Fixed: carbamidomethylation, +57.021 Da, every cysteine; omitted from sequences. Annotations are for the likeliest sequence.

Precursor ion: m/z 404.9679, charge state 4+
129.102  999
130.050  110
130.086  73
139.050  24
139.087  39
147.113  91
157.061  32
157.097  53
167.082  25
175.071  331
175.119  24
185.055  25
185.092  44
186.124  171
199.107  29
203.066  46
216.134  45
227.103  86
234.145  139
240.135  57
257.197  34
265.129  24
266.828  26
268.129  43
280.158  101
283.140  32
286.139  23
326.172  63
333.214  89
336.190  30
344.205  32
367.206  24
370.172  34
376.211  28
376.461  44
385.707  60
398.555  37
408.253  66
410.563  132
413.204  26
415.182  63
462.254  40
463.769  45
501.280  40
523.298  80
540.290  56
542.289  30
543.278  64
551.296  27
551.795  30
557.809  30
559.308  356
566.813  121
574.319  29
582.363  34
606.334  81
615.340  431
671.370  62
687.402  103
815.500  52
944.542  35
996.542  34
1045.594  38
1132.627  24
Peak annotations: y_1 +K at 147.113, y_2 +S at 234.145, y_3 +V at 333.214, y_4 +E at 462.254, y_5 +P at 559.308, y_5^2 at 280.158, y_6 +K at 687.402, y_6^2 at 344.205, y_7 +K at 815.500, y_7^2 at 408.253, y_8 +E at 944.542, y_9 +T at 1045.594, y_9^2 at 523.298, y_10 +S at 1132.627, y_10^2 at 566.813, y_11^2 +P at 615.340, y_11^3 at 410.563, y_14^3 +SGK at 501.280, y_14^4 at 376.211, b_2 +DS at 203.066, y_1-H2O at 129.102, y_1-NH3 at 130.086, y_2-H2O at 216.134, y_8-H2O^2 at 463.769, y_10-H2O^2 at 557.809, y_11-H2O^2 at 606.334, b_2-H2O at 185.055, b_4-H2O at 370.172, a_2 at 175.071, PS-CO internal at 157.097, PS-H2O internal at 167.082, PS internal at 185.092, GK internal at 186.124, PE-CO internal at 199.107, PE internal at 227.103, KK internal at 257.197, PST-H2O internal at 268.129, PST internal at 286.139, PEV internal at 326.172, PEVS internal at 413.204, PSTE internal at 415.182, PSTEK internal at 543.278, PSTEKK internal at 671.370, y_14^4 iso1 at 376.461
Rank 1: DSGKPSTEKKPEVSK 99%
Mods: none; Formula: C68H117N19O26; Monoisotopic mass: 1615.8417 Da; Mass error: +0.5 ppm; Source protein: Nipped-B-like protein (NIPBL, Q6KC79); Species: Homo sapiens; Neutral mass: 1615.842 Da; Order not shown by the fragments: G3-K4

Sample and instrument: This sample is of Homo sapiens origin. The sample: clinical group: histologically normal; time: fetal; material: ovary; extract: basic reversed-phase peptide fractionation; method: basic reversed-phase fractionation, LTQ Orbitrap Elite; fraction: 02. Digestion was done with trypsin. Fragmentation | HCD.